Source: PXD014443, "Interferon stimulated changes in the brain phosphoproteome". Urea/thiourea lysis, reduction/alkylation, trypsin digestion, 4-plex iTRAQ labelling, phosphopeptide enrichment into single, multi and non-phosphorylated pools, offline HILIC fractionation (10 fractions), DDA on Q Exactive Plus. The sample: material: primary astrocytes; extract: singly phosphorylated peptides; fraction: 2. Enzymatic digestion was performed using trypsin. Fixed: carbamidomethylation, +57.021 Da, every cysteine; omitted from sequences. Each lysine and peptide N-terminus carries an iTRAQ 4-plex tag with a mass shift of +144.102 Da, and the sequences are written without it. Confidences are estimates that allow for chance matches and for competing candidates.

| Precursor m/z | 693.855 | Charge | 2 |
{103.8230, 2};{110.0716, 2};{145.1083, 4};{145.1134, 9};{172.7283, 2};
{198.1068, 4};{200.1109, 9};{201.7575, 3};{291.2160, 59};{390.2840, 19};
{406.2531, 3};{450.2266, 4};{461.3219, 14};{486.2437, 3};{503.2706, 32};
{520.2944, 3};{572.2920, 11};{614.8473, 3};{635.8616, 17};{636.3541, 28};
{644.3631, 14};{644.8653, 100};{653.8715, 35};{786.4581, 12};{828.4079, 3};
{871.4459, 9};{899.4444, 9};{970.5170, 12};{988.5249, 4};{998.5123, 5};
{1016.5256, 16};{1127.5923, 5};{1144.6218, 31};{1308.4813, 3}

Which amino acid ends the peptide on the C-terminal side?
K, lysine.

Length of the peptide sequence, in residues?
Its length is 9 residues.

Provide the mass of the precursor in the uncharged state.
1385.695 Da, from (m/z − 1.00728) × 2.

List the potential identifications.
1. RSDS[Phospho]QQAVK | firm

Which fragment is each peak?
145.1083 -> intact tag, 291.2160 -> y1, 390.2840 -> y2, 450.2266 -> b7-H3PO4++, 461.3219 -> y3, 486.2437 -> b3-NH3, 503.2706 -> b3, 572.2920 -> b4-H3PO4, 644.8653 -> parent-H3PO4++, 786.4581 -> y6-H3PO4, 828.4079 -> b6-H3PO4, 899.4444 -> b7-H3PO4, 988.5249 -> y8-H3PO4, 998.5123 -> b8-H3PO4